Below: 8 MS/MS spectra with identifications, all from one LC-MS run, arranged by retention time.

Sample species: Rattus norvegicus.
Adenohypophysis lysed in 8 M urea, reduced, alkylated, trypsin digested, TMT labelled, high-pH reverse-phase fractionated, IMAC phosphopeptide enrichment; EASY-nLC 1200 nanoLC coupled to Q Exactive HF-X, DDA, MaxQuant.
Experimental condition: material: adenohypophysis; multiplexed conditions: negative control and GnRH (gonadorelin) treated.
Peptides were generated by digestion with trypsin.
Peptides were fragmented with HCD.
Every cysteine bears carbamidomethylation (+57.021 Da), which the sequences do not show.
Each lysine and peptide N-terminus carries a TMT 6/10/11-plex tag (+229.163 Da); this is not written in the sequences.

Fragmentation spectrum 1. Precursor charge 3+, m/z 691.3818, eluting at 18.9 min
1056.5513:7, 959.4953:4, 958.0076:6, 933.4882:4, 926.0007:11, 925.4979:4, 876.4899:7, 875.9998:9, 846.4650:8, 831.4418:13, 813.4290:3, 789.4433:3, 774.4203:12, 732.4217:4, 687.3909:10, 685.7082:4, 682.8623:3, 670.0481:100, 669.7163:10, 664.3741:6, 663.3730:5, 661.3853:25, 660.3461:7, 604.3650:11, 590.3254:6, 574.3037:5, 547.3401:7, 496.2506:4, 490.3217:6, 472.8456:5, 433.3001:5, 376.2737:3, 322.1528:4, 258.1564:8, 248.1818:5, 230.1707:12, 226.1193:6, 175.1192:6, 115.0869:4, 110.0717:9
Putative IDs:
1. KKPFECGSEM[Oxidation]R: probable
Ion assignments:
- 175.1192: y(1)
- 230.1707: whole tag
- 258.1564: y(2)-CH4SO
- 322.1528: y(2)
- 472.8456: b(2)²⁺
- 670.0481: precursor-CH4SO³⁺
- 685.7082: precursor-NH3³⁺
- 875.9998: b(9)²⁺

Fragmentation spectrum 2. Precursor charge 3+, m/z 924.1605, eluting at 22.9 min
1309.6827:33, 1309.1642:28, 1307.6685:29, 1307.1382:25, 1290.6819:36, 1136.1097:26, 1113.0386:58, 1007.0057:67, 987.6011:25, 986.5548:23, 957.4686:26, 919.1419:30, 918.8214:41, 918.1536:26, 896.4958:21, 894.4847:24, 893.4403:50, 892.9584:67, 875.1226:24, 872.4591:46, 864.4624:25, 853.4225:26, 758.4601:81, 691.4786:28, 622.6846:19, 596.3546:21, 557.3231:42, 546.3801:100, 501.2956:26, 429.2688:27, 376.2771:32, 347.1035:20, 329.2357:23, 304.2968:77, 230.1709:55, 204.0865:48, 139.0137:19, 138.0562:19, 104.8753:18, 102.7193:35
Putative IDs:
1. RDCAVKPCHSDEVPDGIK: probable
Ion assignments:
- 230.1709: whole tag
- 347.1035: int DCA
- 376.2771: y(1)
- 429.2688: y(6)²⁺
- 501.2956: b(2)
- 546.3801: y(3)
- 758.4601: y(5)
- 892.9584: b(11)²⁺
- 918.1536: precursor-H2O³⁺
- 957.4686: b(12)²⁺
- 986.5548: y(7)
- 1007.0057: b(13)²⁺
- 1113.0386: b(15)²⁺
- 1307.6685: y(10)-H2O

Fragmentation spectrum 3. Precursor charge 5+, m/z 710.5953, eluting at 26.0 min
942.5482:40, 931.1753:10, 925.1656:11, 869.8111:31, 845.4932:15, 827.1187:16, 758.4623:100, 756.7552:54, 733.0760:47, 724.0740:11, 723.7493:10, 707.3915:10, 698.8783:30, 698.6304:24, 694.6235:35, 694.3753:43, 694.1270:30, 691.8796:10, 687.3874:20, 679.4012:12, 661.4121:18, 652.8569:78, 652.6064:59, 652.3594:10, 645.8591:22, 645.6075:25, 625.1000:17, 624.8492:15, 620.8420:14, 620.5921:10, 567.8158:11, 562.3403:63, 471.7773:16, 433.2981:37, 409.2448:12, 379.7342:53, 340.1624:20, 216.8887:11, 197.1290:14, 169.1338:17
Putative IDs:
1. DKDSEVSTKPEGVHAPNQPSPVEGK: probable
Ion assignments:
- 169.1338: int PV-CO
- 197.1290: int PV
- 340.1624: int PNQ
- 379.7342: y(5)²⁺
- 409.2448: b(3)²⁺
- 433.2981: y(2)
- 471.7773: y(7)²⁺
- 562.3403: y(3)
- 661.4121: y(4)
- 687.3874: b(13)³⁺
- 733.0760: b(14)³⁺
- 756.7552: b(15)³⁺
- 758.4623: y(5)
- 827.1187: b(17)³⁺
- 845.4932: y(6)
- 869.8111: b(18)³⁺
- 931.1753: b(20)³⁺
- 942.5482: y(7)

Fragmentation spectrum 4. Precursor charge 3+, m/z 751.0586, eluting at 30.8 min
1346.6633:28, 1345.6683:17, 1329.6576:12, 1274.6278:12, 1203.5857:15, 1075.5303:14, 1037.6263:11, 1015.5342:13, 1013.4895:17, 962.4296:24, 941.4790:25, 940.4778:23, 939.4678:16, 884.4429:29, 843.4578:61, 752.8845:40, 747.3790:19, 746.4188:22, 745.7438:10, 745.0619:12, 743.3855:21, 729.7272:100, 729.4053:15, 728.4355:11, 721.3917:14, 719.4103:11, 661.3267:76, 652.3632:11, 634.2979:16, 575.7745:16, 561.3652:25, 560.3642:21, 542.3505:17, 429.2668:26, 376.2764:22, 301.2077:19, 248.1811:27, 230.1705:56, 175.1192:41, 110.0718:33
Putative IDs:
1. M[Oxidation]VLAGVGVEHEHLVECAR: probable
Ion assignments:
- 110.0718: imm(H)
- 175.1192: y(1)
- 230.1705: whole tag
- 561.3652: a(3)
- 575.7745: y(9)²⁺
- 634.2979: y(5)
- 729.7272: precursor-CH4SO³⁺
- 745.0619: precursor-H2O³⁺
- 747.3790: y(6)
- 752.8845: b(12)²⁺
- 884.4429: y(7)
- 1013.4895: y(8)
- 1037.6263: b(9)-CH4SO

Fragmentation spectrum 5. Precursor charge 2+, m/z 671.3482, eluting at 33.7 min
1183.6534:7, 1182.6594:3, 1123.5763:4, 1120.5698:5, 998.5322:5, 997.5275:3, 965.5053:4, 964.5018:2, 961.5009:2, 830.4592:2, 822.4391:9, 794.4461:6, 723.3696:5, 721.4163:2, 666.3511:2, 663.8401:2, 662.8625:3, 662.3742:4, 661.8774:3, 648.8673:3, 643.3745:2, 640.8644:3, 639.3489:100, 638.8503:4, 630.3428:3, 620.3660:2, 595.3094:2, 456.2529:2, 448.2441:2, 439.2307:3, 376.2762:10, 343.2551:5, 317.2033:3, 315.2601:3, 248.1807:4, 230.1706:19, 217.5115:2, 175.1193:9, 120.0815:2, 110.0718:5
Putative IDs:
1. SMFAGVPTM[Oxidation]R: probable
Ion assignments:
- 120.0815: imm(F)
- 175.1193: y(1)
- 230.1706: whole tag
- 317.2033: b(1)
- 448.2441: b(2)
- 595.3094: b(3)
- 639.3489: precursor-CH4SO²⁺
- 666.3511: b(4)
- 723.3696: b(5)
- 794.4461: a(6)
- 822.4391: b(6)
- 830.4592: y(8)-CH4SO
- 961.5009: y(9)-CH4SO

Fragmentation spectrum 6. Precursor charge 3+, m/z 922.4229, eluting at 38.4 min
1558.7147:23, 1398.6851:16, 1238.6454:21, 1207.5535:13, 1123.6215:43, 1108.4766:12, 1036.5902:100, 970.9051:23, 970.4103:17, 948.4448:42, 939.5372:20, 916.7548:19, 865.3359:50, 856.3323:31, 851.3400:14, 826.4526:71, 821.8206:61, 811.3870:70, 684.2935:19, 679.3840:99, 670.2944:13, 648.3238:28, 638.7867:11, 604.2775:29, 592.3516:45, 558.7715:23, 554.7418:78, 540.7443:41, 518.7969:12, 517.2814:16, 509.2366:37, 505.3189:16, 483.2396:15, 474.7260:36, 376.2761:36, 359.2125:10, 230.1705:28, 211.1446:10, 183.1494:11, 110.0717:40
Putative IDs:
1. ETGMYHCVCCDSPLFSSEK: confident
Ion assignments:
- 110.0717: imm(H)
- 183.1494: int PL-CO
- 211.1446: int PL
- 230.1705: whole tag
- 359.2125: b(1)
- 376.2761: y(1)
- 474.7260: b(6)²⁺
- 505.3189: y(2)
- 517.2814: b(3)
- 518.7969: y(7)²⁺
- 554.7418: b(7)²⁺
- 592.3516: y(3)
- 604.2775: b(8)²⁺
- 648.3238: b(4)
- 679.3840: y(4)
- 684.2935: b(9)²⁺
- 811.3870: b(5)
- 821.8206: b(11)²⁺
- 826.4526: y(5)
- 856.3323: b(12)-H2O²⁺
- 865.3359: b(12)²⁺
- 939.5372: y(6)
- 948.4448: b(6)
- 970.4103: b(14)²⁺
- 970.9051: b(14)²⁺ M+1
- 1036.5902: y(7)
- 1108.4766: b(7)
- 1123.6215: y(8)
- 1207.5535: b(8)
- 1238.6454: y(9)
- 1398.6851: y(10)
- 1558.7147: y(11)

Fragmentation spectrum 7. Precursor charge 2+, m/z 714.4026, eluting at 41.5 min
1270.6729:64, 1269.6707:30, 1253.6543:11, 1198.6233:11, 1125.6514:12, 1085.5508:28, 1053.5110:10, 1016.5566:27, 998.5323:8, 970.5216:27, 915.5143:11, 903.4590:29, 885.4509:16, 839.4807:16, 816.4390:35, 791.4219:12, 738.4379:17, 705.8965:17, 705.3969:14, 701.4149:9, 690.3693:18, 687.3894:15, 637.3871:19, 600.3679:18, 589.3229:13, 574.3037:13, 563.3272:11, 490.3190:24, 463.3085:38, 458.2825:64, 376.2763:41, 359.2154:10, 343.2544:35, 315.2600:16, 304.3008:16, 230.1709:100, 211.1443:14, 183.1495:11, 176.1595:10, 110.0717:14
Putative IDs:
1. IDMTTFNK: confident
Ion assignments:
- 230.1709: whole tag
- 315.2600: a(1)
- 343.2544: b(1)
- 376.2763: y(1)
- 458.2825: b(2)
- 490.3190: y(2)
- 589.3229: b(3)
- 637.3871: y(3)
- 690.3693: b(4)
- 705.3969: precursor-H2O²⁺
- 705.8965: precursor-H2O²⁺ M+1
- 738.4379: y(4)
- 791.4219: b(5)
- 839.4807: y(5)
- 970.5216: y(6)
- 1085.5508: y(7)
Another precursor seems to contribute: ETNLESLPLVDTHSK (3+, m/z 714.40): y(2) 463.3085, b(3) 574.3037, y(3) 600.3679, b(4) 687.3894, y(4) 701.4149, y(5) 816.4390, b(6) 903.4590, y(6) 915.5143, y(8) 1125.6514

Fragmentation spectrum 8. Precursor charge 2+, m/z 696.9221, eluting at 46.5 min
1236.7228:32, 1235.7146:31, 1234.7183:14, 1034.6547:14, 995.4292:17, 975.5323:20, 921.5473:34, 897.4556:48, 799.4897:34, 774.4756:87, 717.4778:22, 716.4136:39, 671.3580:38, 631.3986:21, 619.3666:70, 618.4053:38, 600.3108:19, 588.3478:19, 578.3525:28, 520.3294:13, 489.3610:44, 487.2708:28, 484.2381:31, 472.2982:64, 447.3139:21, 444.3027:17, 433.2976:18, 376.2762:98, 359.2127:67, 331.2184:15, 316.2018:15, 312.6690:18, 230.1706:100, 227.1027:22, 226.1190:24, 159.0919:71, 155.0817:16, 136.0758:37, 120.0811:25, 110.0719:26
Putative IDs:
1. EIFPVMAK: confident
Ion assignments:
- 120.0811: imm(F)
- 230.1706: whole tag
- 331.2184: a(1)
- 359.2127: b(1)
- 376.2762: y(1)
- 444.3027: a(2)
- 447.3139: y(2)
- 472.2982: b(2)
- 578.3525: y(3)
- 619.3666: b(3)
- 716.4136: b(4)
- 774.4756: y(5)
- 921.5473: y(6)